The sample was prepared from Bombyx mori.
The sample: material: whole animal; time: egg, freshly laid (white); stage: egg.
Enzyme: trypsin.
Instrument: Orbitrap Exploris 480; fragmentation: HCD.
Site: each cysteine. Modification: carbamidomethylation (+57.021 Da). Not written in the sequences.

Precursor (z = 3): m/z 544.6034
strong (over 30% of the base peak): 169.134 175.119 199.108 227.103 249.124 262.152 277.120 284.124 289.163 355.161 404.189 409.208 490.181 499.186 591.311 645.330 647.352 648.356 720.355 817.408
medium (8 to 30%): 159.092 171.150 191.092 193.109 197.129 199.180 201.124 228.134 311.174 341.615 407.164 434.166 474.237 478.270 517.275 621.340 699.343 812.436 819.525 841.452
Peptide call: [Acetyl]-YALPEGAAPETVESR (confidence 40%)
Neutral mass: 1630.788 Da
Fragment matches:
175.119 → y1
249.124 → a2
262.152 → y2
277.120 → b2
284.124 → int PEG
355.161 → int PEGA
409.208 → y7++
591.311 → y5
720.355 → y6
817.408 → y7